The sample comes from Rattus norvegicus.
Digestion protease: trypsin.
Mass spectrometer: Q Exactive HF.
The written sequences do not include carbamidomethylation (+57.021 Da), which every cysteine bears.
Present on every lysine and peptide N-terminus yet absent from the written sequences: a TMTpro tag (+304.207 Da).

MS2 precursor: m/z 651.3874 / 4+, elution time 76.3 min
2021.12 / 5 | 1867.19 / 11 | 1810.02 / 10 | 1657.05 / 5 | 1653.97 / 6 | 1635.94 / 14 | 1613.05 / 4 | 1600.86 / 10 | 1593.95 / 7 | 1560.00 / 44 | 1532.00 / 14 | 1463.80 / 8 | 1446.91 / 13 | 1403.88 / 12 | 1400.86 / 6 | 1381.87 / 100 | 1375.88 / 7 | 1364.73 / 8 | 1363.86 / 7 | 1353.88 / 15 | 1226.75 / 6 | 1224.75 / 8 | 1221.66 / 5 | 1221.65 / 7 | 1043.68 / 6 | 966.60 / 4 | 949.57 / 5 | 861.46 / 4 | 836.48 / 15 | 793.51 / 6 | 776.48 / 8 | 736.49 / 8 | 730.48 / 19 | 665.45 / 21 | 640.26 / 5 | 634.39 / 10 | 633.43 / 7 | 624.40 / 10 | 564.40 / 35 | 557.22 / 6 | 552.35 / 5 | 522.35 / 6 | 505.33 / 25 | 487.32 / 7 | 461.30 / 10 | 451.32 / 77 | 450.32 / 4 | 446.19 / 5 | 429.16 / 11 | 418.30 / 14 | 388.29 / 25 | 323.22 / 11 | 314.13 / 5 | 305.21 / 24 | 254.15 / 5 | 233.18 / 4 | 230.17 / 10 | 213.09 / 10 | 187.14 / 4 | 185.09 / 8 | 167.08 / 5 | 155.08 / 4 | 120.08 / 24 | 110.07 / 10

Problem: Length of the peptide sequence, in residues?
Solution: 15 residues in total.

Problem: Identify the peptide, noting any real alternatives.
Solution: LSFPSIKPDTDQTLK, 0.99

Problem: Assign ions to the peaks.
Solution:
m/z 451.32: y1
m/z 564.40: y2
m/z 665.45: y3
m/z 793.51: y4
m/z 1221.66: y8
m/z 1653.97: y9
m/z 418.30: b1
m/z 505.33: b2
m/z 836.48: b5
m/z 949.57: b6
m/z 1381.87: b7
m/z 1593.95: b9
m/z 1810.02: b11
m/z 776.48: y4-17
m/z 487.32: b2-18
m/z 634.39: b3-18
m/z 1363.86: b7-18
m/z 2021.12: b13-18
m/z 624.40: a3
m/z 1353.88: a7
m/z 167.08: int. PS-18
m/z 185.09: int. PS
m/z 213.09: int. PD
m/z 314.13: int. PDT
m/z 429.16: int. PDTD
m/z 446.19: int. TDQT
m/z 557.22: int. PDTDQ
m/z 633.43: int. SIK
m/z 730.48: int. PSIK
m/z 120.08: imm. F
m/z 305.21: whole tag

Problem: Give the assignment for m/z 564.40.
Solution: For m/z 564.40, the assignment is y2: the last 2 residues (LK), charge 1+.

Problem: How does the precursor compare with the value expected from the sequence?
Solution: Taking 651.3873 as the calculated m/z, the error equals +0.2 ppm.

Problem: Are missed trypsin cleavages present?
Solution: Missed sites: 0.